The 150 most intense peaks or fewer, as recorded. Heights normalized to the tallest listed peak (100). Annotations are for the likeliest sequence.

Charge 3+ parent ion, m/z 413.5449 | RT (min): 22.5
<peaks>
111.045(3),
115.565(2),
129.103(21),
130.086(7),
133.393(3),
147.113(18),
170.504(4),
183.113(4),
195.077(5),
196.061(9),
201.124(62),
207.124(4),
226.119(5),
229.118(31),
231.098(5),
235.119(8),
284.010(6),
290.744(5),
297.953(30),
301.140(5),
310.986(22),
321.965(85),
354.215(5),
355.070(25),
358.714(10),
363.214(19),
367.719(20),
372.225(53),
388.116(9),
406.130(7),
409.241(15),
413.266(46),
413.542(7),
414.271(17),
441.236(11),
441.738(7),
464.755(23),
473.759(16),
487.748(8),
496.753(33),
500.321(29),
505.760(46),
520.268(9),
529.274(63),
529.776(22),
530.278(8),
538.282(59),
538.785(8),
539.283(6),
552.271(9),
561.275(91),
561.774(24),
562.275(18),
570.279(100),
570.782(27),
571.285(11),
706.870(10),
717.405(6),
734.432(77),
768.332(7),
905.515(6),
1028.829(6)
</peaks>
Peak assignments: 129.103 (y1-H2O), 130.086 (y1-NH3), 147.113 (y1), 201.124 (a2), 207.124 (internal PH-CO), 226.119 (internal PQ), 229.118 (b2), 235.119 (internal PH), 354.215 (y3-H2O), 363.214 (internal PHK), 367.719 (y6++), 372.225 (y3), 388.116 (internal EEM[Oxidation]-H2O), 406.130 (internal EEM[Oxidation]), 409.241 (y7-CH4SO++), 413.542 (parent+++), 441.236 (y7++), 441.738 (y7++ 13C), 473.759 (y8-CH4SO++), 496.753 (y8-H2O++), 500.321 (y4), 505.760 (y8++), 538.282 (y9-CH4SO++), 538.785 (y9-CH4SO++ 13C), 539.283 (y9-CH4SO++ 13C2), 561.275 (y9-H2O++), 561.774 (y9-H2O++ 13C), 562.275 (y9-H2O++ 13C2), 570.279 (y9++), 570.782 (y9++ 13C), 571.285 (y9++ 13C2), 717.405 (y6-NH3), 734.432 (y6)
Candidate: VEEM[Oxidation]PHKPQK [99%]
Modified residues: oxidation on M4
Formula: C53H87N15O17S
Theoretical neutral mass: 1237.6125 Da
Explained intensity: 65%
Bonds covered: 7 of 9
Organism: Homo sapiens
Order not shown by the fragments: P5-H6, P8-Q9

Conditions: organism=Homo sapiens. Digestion of the proteins employed trypsin. Ion dissociation was performed by HCD.